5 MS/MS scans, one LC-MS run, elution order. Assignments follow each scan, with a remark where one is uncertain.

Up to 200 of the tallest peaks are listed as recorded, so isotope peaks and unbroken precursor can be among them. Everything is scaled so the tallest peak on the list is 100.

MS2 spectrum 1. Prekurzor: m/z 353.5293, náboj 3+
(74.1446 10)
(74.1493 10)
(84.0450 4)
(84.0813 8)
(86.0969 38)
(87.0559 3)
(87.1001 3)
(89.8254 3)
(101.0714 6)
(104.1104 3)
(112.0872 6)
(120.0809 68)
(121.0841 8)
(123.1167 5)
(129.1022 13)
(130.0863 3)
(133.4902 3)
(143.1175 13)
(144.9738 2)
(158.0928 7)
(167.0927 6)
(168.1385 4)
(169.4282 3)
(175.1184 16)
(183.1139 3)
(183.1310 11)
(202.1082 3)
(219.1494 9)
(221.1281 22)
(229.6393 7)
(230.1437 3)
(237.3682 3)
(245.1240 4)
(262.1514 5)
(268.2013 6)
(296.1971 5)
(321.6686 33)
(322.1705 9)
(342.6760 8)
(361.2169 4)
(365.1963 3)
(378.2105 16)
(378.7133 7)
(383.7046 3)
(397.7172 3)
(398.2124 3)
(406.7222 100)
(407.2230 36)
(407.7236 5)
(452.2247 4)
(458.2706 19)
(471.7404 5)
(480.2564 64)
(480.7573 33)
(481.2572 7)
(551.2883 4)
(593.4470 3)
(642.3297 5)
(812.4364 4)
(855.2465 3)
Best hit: VFGLH(+57.02)SVSR
How sure: 75%
Peaks accounted for: 406.7222 = y7 2+, 120.0809 = Imm-F, 480.2564 = y8 2+, 86.0969 = Imm-L/I, 407.2230 = y7 2+ isotope, 321.6686 = y5 2+, 480.7573 = y8 2+ isotope, 378.2105 = y6 2+, 175.1184 = y1, 219.1494 = a2, 322.1705 = y5 2+ isotope, 121.0841 = Imm-F isotope, 158.0928 = y1-NH3, 481.2572 = y8 2+ 2nd isotope, 378.7133 = y6 2+ isotope, 112.0872 = Imm-R-NH3, 407.7236 = y7 2+ 2nd isotope, 642.3297 = y5, 471.7404 = y8-NH3 2+, 262.1514 = y2, 361.2169 = y3, 452.2247 = internal GLH(+57.02)S, 245.1240 = y2-NH3, 812.4364 = y7, 398.2124 = y7-NH3 2+, 397.7172 = y7-H2O 2+, 87.1001 = Imm-L/I isotope

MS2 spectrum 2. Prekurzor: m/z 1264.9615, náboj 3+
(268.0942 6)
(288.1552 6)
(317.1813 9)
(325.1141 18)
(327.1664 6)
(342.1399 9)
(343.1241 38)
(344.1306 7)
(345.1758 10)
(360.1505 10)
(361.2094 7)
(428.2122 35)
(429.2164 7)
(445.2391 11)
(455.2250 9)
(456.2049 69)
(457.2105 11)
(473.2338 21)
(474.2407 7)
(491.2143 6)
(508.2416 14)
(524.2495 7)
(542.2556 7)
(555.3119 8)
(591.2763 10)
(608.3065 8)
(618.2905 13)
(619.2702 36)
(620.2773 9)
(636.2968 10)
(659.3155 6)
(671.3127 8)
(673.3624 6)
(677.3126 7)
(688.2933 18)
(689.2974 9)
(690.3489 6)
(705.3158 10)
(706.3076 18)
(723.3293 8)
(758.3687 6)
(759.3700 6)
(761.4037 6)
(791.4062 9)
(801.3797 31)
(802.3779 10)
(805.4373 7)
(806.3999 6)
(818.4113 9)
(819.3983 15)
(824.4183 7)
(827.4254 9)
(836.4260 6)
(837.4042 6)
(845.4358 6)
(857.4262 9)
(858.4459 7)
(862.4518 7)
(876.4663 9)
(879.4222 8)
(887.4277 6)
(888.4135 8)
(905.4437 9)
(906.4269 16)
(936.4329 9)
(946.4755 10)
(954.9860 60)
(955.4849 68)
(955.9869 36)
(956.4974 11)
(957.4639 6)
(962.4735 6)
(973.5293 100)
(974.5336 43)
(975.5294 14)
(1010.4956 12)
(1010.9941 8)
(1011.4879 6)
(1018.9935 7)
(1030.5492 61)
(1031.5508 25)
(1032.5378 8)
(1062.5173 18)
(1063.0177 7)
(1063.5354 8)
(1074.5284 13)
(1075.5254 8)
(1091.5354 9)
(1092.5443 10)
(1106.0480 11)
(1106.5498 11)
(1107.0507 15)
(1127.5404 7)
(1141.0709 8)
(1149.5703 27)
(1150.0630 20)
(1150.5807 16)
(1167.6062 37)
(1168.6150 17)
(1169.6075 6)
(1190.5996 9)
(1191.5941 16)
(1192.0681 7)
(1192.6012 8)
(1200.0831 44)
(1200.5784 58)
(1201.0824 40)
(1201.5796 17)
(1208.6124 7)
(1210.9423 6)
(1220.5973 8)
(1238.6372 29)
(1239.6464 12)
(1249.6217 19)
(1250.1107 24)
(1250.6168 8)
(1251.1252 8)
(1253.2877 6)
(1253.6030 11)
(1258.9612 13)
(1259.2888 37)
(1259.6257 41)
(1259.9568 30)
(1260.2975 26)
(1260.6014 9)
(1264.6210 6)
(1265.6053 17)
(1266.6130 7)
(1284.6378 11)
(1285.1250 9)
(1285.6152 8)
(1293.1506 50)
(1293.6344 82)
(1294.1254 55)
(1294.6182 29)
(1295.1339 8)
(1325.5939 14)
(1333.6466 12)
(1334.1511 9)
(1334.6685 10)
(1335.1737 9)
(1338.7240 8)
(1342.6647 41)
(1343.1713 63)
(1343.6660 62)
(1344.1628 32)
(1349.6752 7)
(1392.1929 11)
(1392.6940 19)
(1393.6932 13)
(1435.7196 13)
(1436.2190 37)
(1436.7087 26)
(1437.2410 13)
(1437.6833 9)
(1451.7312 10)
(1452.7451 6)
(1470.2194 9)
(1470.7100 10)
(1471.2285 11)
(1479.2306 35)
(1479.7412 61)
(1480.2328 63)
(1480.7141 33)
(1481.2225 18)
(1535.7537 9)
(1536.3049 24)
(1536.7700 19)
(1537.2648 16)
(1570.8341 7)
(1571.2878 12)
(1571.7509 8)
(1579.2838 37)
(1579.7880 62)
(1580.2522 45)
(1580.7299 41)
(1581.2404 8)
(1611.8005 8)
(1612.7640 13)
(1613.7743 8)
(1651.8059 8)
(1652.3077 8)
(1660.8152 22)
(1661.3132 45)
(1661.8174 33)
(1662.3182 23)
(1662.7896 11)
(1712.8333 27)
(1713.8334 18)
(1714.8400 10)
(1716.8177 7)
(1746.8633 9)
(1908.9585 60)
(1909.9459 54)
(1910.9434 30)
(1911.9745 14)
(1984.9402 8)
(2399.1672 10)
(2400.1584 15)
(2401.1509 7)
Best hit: QSSGLYSLSSVVSVTSSSQPVTC(+57.02)NVAH(+57.02)PATNTKVDK
How sure: 55%
Other candidates: QSSGLYSLSSVVSVTSSSQPVTC(+57.02)NVAHPATNTKVD(+57.02)K (prob. 10%); QSSGLYSLSSVVSVTSSSQPVTC(+57.02)NVAHPATNTK(+57.02)VDK (prob. 5%)
Localization is not certain.
Peaks accounted for, assuming the first: 973.5293 = y9, 456.2049 = b5-NH3, 955.4849 = y17 2+ isotope, 1480.2328 = y28 2+ 2nd isotope, 1343.1713 = y25 2+ isotope, 1579.7880 = y30 2+ isotope, 1343.6660 = y25 2+ 2nd isotope, 1479.7412 = y28 2+ isotope, 1908.9585 = y17, 954.9860 = y17 2+, 1200.5784 = y22 2+ isotope, 1909.9459 = y17 isotope, 1293.1506 = y24 2+, 1661.3132 = y31 2+ isotope, 1200.0831 = y22 2+, 974.5336 = y9 isotope, 1342.6647 = y25 2+, 1259.6257 = precursor-NH3 3+ isotope, 1201.0824 = y22 2+ 2nd isotope, 343.1241 = b4-NH3, 1259.2888 = precursor-NH3 3+, 1579.2838 = y30 2+, 1436.2190 = y27 2+ isotope, 1167.6062 = y10, 955.9869 = y17 2+ 2nd isotope, 619.2702 = b6-NH3, 1479.2306 = y28 2+, 1661.8174 = y31 2+ 2nd isotope, 1344.1628 = y25 2+ 3rd isotope, 1910.9434 = y17 2nd isotope, 1259.9568 = precursor-NH3 3+ 2nd isotope, 1238.6372 = y11, 1149.5703 = y21 2+, 1712.8333 = y15, 1436.7087 = y27 2+ 2nd isotope, 1260.2975 = precursor-NH3 3+ 3rd isotope, 1662.3182 = y31 2+ 3rd isotope, 1660.8152 = y31 2+, 473.2338 = b5, 1150.0630 = y21 2+ isotope, 1249.6217 = y23 2+, 1392.6940 = y26 2+ isotope, 706.3076 = b7-NH3, 1713.8334 = y15 isotope, 1062.5173 = y19 2+, 1168.6150 = y10 isotope, 1201.5796 = y22 2+ 3rd isotope, 1191.5941 = b12-NH3, 906.4269 = b9-NH3, 2400.1584 = y22 isotope, 819.3983 = b8-NH3, 1107.0507 = y20 2+ 2nd isotope, 975.5294 = y9 2nd isotope, 1435.7196 = y27 2+, 618.2905 = b6-H2O, 1258.9612 = precursor-H2O 3+, 1239.6464 = y11 isotope, 1010.4956 = b10, 1333.6466 = y25-H2O 2+, 445.2391 = a5, 1392.1929 = y26 2+, 1106.0480 = y20 2+, 1106.5498 = y20 2+ isotope, 1284.6378 = y24-NH3 2+, 457.2105 = b5-NH3 isotope, 705.3158 = b7-H2O, 1451.7312 = y13, 345.1758 = internal SSGL, 636.2968 = b6, 360.1505 = b4, 1714.8400 = y15 2nd isotope, 1092.5443 = b11-H2O isotope, 1470.7100 = y28-H2O 2+ isotope, 946.4755 = y17-NH3 2+, 2399.1672 = y22, 1091.5354 = b11-H2O, 1334.1511 = y25-H2O 2+ isotope, 1535.7537 = y29 2+, 620.2773 = b6-NH3 isotope, 1470.2194 = y28-H2O 2+, 455.2250 = b5-H2O, 1190.5996 = b12-H2O, 876.4663 = y8, 342.1399 = b4-H2O, 905.4437 = b9-H2O, 818.4113 = b8-H2O, 1192.6012 = b12-NH3 isotope, 723.3293 = b7, 671.3127 = internal PVTC(+57.02)NV, 1611.8005 = y14, 608.3065 = a6, 1651.8059 = b17-H2O, 2401.1509 = y22 2nd isotope, 1018.9935 = y18 2+, 1063.0177 = y19 2+ isotope, 1716.8177 = b33 2+, 344.1306 = b4-NH3 isotope, 1208.6124 = b12, 474.2407 = b5 isotope, 361.2094 = y3, 805.4373 = y7, 836.4260 = b8, 1452.7451 = y13 isotope, 288.1552 = internal SLS, 806.3999 = y14 2+

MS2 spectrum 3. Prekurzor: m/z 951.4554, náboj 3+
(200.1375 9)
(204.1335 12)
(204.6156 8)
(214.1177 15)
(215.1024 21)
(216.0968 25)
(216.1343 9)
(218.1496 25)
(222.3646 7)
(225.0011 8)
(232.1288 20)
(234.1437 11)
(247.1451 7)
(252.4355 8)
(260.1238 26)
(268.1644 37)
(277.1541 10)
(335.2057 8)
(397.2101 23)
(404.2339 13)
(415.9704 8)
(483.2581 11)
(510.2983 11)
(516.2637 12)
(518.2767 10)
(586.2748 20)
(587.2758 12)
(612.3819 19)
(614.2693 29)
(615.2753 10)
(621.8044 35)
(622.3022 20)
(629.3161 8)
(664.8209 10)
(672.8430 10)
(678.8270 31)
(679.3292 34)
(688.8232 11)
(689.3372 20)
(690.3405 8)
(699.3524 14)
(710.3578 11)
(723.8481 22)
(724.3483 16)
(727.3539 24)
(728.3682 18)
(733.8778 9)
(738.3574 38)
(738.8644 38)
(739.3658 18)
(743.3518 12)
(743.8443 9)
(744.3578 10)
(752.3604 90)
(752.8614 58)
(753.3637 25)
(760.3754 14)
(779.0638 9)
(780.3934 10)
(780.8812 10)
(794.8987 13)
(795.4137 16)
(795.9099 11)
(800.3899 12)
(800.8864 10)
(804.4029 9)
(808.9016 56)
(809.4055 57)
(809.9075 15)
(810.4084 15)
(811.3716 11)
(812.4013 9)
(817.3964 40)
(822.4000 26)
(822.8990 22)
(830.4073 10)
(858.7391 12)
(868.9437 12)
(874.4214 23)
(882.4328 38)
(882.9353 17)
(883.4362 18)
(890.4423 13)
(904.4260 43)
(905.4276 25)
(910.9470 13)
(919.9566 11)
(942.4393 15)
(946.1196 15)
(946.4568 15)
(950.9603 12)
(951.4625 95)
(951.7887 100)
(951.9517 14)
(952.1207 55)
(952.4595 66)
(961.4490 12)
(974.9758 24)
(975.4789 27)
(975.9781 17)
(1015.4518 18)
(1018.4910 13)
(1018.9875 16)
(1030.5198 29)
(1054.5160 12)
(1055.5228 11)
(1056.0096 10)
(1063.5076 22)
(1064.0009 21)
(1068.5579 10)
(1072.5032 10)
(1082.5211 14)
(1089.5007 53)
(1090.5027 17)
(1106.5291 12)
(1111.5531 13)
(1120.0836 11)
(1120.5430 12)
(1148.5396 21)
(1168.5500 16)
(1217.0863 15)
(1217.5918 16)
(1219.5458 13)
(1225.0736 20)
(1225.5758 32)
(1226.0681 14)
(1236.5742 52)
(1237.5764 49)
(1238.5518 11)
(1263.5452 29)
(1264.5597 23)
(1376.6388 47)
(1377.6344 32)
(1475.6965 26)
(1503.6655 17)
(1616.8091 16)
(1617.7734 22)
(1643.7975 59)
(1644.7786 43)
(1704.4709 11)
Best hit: SGAFGH(+57.02)LFRPDNFIFGQSGAGNNWAK
How sure: 70%
Peaks accounted for: 951.7887 = precursor 3+ isotope, 951.4625 = precursor 3+, 752.3604 = b13 2+, 952.4595 = precursor 3+ 3rd isotope, 752.8614 = b13 2+ isotope, 809.4055 = b14 2+ isotope, 808.9016 = b14 2+, 952.1207 = precursor 3+ 2nd isotope, 1089.5007 = y11, 1236.5742 = y12, 1237.5764 = y12 isotope, 904.4260 = y9, 817.3964 = y8, 882.4328 = b15 2+, 621.8044 = b11 2+, 679.3292 = b12 2+ isotope, 1225.5758 = b23 2+ isotope, 678.8270 = b12 2+, 614.2693 = b6, 1030.5198 = b9, 975.4789 = b17 2+ isotope, 218.1496 = y2, 905.4276 = y9 isotope, 216.0968 = b3, 753.3637 = b13 2+ 2nd isotope, 727.3539 = b7, 974.9758 = b17 2+, 874.4214 = b8, 1063.5076 = y19 2+, 1064.0009 = y19 2+ isotope, 1225.0736 = b23 2+, 689.3372 = y6, 622.3022 = b11 2+ isotope, 586.2748 = a6, 1015.4518 = y10-NH3, 883.4362 = b15 2+ 2nd isotope, 975.9781 = b17 2+ 2nd isotope, 1090.5027 = y11 isotope, 882.9353 = b15 2+ isotope, 1217.5918 = y21 2+ isotope, 1018.9875 = b18 2+ isotope, 1616.8091 = b14, 809.9075 = b14 2+ 2nd isotope, 1217.0863 = y21 2+, 810.4084 = b14 2+ 3rd isotope, 1226.0681 = b23 2+ 2nd isotope, 1082.5211 = b20 2+, 699.3524 = a7, 760.3754 = y7, 1018.4910 = b18 2+, 404.2339 = y3, 910.9470 = b16 2+, 1111.5531 = y20-NH3 2+, 1219.5458 = y12-NH3, 587.2758 = a6 isotope, 743.3518 = y7-NH3, 1054.5160 = y19-H2O 2+, 800.3899 = b14-NH3 2+, 615.2753 = b6 isotope, 744.3578 = y7-NH3 isotope, 518.2767 = y4, 800.8864 = b14-NH3 2+ isotope, 200.1375 = y2-H2O, 743.8443 = b13-NH3 2+, 690.3405 = y6 isotope

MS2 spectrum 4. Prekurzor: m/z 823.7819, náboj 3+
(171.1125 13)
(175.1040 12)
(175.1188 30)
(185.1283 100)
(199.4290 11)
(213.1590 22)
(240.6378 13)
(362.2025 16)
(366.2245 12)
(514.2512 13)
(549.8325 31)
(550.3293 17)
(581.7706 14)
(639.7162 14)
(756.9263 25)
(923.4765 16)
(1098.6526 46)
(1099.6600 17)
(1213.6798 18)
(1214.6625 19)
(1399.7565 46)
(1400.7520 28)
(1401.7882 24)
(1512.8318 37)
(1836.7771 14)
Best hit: IAVGSDSDLVIWDPDALKIVSAK(+57.02)
How sure: 15%
Other candidates: IAVGSDSDLVIWDPD(+57.02)ALKIVSAK (prob. 10%); IAVGSDSDLVIWDPDALK(+57.02)IVSAK (prob. 5%)
Localization is not certain.
Peaks accounted for, assuming the first: 185.1283 = b2, 1098.6526 = y10, 1399.7565 = y12, 1512.8318 = y13, 549.8325 = y10 2+, 1400.7520 = y12 isotope, 756.9263 = y13 2+, 213.1590 = internal LV, 1213.6798 = y11, 1099.6600 = y10 isotope, 550.3293 = y10 2+ isotope, 362.2025 = y3, 171.1125 = internal AV

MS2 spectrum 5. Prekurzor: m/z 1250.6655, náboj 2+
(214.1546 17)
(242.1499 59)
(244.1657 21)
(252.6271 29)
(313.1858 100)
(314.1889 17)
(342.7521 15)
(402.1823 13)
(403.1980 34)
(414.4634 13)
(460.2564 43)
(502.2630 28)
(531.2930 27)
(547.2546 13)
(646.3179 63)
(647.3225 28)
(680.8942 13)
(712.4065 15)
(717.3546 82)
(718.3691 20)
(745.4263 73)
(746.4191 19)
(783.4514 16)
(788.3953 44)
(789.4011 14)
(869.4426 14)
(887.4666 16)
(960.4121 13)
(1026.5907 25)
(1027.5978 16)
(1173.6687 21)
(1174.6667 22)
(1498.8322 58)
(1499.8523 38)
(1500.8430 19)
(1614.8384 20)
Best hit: (+57.02)-IAAFADAAVDPIDFPLAPAYAVPK
How sure: 75%
Peaks accounted for: 313.1858 = b3, 717.3546 = b7, 745.4263 = y7, 646.3179 = b6, 242.1499 = b2, 1498.8322 = y14, 788.3953 = b8, 460.2564 = b4, 403.1980 = internal APAY, 502.2630 = internal PAYAV, 647.3225 = b6 isotope, 531.2930 = b5, 1026.5907 = y10, 1174.6667 = y11 isotope, 244.1657 = y2, 1173.6687 = y11, 214.1546 = a2, 314.1889 = b3 isotope, 887.4666 = b9, 1027.5978 = y10 isotope, 789.4011 = b8 isotope

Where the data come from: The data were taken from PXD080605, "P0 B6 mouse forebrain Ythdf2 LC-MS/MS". Sample origin: Mus musculus. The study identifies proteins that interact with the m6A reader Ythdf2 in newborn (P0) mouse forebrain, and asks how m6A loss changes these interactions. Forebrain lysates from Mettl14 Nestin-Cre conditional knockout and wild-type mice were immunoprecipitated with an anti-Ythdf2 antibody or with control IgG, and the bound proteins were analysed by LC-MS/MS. Experimental condition: strain: C57BL/6; material: forebrain; time: postnatal day 0; genotype: Mettl14 conditional knockout (Nestin-Cre); treatment: Ythdf2 antibody pull-down; extract: co-immunoprecipitation, in-gel digest. Proteins were subjected to digestion with trypsin. Fragmentation by HCD; spectra measured on Q Exactive Plus.